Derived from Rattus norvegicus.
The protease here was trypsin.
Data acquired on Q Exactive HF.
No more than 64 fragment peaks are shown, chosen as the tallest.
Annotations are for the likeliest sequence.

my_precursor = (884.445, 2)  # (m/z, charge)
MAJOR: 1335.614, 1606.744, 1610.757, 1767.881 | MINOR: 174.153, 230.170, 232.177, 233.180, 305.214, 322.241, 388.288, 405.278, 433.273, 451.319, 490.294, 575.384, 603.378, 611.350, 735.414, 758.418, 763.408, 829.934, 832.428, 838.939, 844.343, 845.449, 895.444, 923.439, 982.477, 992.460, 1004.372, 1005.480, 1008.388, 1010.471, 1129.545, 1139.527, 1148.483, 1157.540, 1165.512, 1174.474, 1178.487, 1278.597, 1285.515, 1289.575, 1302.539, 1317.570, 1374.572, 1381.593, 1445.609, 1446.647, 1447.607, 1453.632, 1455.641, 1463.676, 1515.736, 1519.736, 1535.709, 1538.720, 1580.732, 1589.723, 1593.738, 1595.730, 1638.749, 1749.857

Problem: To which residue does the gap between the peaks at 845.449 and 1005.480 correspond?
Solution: They sit 160.031 apart, and that matches cysteine (C) with carbamidomethylation (residue mass 160.031).

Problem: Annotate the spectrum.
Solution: y(1) +K(tmtpro) at 451.319; y(2) +C(cam) at 611.350; y(3) +F at 758.418; y(4) +S at 845.449; y(5) +C(cam) at 1005.480; y(6) +C(cam) at 1165.512; y(7) +L at 1278.597; y(8) +G at 1335.614; b(1) +(tmtpro)-Q at 433.273; b(2) +G at 490.294; b(3) +L at 603.378; b(4) +C(cam) at 763.408; b(5) +C(cam) at 923.439; b(6) +S at 1010.471; b(7) +F at 1157.540; b(8) +C(cam) at 1317.570; y(6)-NH3 at 1148.483; b(6)-H2O at 992.460; b(7)-H2O at 1139.527; a(1) at 405.278; a(3) at 575.384; a(4) at 735.414; a(5) at 895.444; a(6) at 982.477; a(7) at 1129.545; a(8) at 1289.575; precursor at 1767.881; tag ion at 305.214

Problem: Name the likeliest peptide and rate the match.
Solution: {"(tmtpro)-QGLC(cam)C(cam)SFC(cam)K(tmtpro)": "99%"}

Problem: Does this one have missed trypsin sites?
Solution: Missed cleavages: none.

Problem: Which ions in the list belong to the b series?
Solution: b1, b2, b3, b4, b5, b6, b7 and b8.

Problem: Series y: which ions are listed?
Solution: y1, y2, y3, y4, y5, y6, y7 and y8.